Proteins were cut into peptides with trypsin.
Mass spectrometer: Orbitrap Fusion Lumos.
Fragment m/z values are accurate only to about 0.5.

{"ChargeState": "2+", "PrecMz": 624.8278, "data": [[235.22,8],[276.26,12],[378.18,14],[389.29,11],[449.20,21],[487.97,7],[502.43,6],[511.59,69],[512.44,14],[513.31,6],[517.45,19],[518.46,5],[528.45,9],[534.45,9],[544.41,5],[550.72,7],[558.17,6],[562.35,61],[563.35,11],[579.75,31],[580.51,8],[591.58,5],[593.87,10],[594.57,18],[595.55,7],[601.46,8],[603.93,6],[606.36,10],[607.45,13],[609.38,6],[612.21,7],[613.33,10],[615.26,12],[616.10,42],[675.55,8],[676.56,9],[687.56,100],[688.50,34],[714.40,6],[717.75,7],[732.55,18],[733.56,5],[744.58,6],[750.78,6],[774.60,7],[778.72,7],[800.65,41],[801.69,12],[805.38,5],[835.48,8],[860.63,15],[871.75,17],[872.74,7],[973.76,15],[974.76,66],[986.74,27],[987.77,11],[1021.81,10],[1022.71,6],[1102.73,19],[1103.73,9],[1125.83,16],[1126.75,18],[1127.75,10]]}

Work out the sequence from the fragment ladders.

A precursor at m/z 624.8278 with charge 2+ means a neutral mass of 1247.641 Da.

The y series is read from the C-terminus and starts from water plus a proton (19.018):
y2 276.26: +257.24 = a gap, perhaps A + W, or E + K/Q, or R + T
y3 389.29: +113.03 = L/I
y4 517.45: +128.16 = K/Q
y6 687.56: +170.11 = a gap, perhaps A + V, or G + L/I
y7 800.65: +113.09 = L/I
y8 871.75: +71.10 = A
y9 986.74: +114.99 = D
What is left from the last y ion to MH+: 261.91 = a gap, perhaps D + F, or D + M(+15.99), or M + M, or V + Y

Reading the b ions from the N-terminus, with a proton (1.007) as the start:
b(n) 378.18: +377.17 = a gap, not read here
b(n) 449.20: +71.02 = A
b(n) 562.35: +113.15 = L/I
b(n) 732.55: +170.20 = a gap, perhaps A + V, or G + L/I
b(n) 860.63: +128.08 = K/Q
b(n) 973.76: +113.13 = L/I
b(n) 1102.73: +128.97 = E
From the final b ion to the full peptide (MH+, water subtracted): 127.91 = K/Q

Result: <261.91>DAL<170.20>(K/Q)LE(K/Q), incomplete where a mass is shown. L = Leu or Ile.

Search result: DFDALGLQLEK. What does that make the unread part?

261.91 Da is DF, whose residues add up to 262.095.
170.20 Da is GL, whose residues add up to 170.106.
Calculated mass 1247.640 Da; observed 1247.641 Da.

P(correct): 99%
Explained peaks:
a_2: 235.22
y_2: 276.26
b_3: 378.18
y_3: 389.29
b_4: 449.20
y_4: 517.45
y_4 iso1: 518.46
a_5: 534.45
b_5-H2O: 544.41
b_5: 562.35
b_5 iso1: 563.35
b_6-H2O: 601.46
precursor-H2O 2+: 616.10
y_6: 687.56
y_6 iso1: 688.50
b_7-H2O: 714.40
b_7: 732.55
b_7 iso1: 733.56
y_7: 800.65
y_7 iso1: 801.69
b_8: 860.63
y_8: 871.75
y_8 iso1: 872.74
b_9: 973.76
y_9: 986.74
y_9 iso1: 987.77
b_10: 1102.73
b_10 iso1: 1103.73